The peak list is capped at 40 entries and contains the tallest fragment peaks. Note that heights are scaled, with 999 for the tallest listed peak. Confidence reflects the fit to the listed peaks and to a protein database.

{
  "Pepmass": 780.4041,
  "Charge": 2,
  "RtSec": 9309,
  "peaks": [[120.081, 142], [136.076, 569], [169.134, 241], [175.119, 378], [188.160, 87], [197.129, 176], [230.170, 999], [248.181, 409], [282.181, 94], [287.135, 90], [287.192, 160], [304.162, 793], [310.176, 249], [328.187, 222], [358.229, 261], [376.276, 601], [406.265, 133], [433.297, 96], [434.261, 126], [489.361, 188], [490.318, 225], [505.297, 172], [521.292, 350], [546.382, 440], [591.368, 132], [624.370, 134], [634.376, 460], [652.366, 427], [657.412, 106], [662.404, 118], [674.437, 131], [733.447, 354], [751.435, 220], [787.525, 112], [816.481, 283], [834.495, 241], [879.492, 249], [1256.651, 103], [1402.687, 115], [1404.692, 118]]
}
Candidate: (+229.16)-GFAFVQYVN(+0.98)ER 0.99
Mods: a TMT 6/10/11-plex tag on the N-terminus and deamidation on N9 | Elemental formula: C70[13C]4H107N16[15N]O20 | Calculated mass: 1558.7983 Da | Explained intensity: 45% | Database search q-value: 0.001 | From protein: Heterogeneous nuclear ribonucleoproteins C1/C2 (HNRNPC, P07910) | Residues: 51-61 | Protein's organism: Homo sapiens | Measured neutral mass: 1558.794 Da
Annotated peaks:
120.08: imm F
136.08: imm Y
175.12: y1
230.17: whole tag
287.14: y2-NH3
287.19: b1
304.16: y2
406.27: a2
434.26: b2
505.30: b3
624.37: a4
652.37: b4
751.44: b5
879.49: b6
1256.65: b9

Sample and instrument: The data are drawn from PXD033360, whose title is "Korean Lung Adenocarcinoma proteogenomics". organism=Homo sapiens. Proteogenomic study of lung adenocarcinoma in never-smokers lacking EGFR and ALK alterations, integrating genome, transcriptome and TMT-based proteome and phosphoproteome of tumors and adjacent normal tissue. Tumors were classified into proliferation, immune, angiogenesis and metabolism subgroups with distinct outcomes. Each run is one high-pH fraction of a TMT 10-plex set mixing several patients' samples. Sample details: material: lung tissue; clinical group: never-smoker lung adenocarcinoma without EGFR or ALK alteration; extract: tryptic peptides, high-pH reversed-phase fraction, global proteome; fraction: 6. Protease for the digest: trypsin. For these measurements the instrument was Q Exactive and fragmentation was done by HCD.